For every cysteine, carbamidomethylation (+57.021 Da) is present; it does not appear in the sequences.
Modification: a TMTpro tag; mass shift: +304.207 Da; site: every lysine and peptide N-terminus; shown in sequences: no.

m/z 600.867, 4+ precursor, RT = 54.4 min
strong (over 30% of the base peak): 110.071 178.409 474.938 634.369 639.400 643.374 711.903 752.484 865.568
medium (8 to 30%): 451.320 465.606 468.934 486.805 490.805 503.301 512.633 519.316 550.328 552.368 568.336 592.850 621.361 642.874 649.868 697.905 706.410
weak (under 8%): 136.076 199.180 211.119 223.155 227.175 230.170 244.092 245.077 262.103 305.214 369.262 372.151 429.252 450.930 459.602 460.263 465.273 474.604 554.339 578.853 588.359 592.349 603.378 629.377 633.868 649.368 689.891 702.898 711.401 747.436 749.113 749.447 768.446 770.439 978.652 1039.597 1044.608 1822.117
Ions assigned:
- y(1), 451.320
- y(2), 552.368
- y(3), 639.400
- y(4), 752.484
- y(6), 978.652
- b(1) 2+, 369.262
- b(2), 865.568
- b(3) 2+, 490.805
- b(4) 2+, 519.316
- b(5) 2+, 592.850
- b(6) 2+, 643.374
- b(7) 2+, 711.903
- b(7) 3+, 474.938
- b(8) 2+, 768.446
- b(8) 3+, 512.633
- b(9) 3+, 550.328
- b(6)-H2O 2+, 634.369
- b(7)-H2O 2+, 702.898
- IL-CO internal, 199.180
- IL internal, 227.175
- QD internal, 244.092
- imm H, 110.071
- tag ion, 305.214
First choice: KQDGFTHILLSTK [very strong, 99%]
Mods: only the fixed ones | Monoisotopic mass: 2399.4358 Da | Share of listed intensity explained: 65% | Backbone bonds with an ion: 12 of 12 | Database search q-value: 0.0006 | Source protein: Chromodomain Y-like protein (CDYL, Q9Y232) | Protein positions: 348-360 | Stretches of unproven order: none

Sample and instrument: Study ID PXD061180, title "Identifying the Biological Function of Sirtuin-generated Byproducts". The sample comes from Homo sapiens. The peptides come from proteins digested with trypsin. Fragmentation by HCD; spectra measured on Orbitrap Fusion Lumos.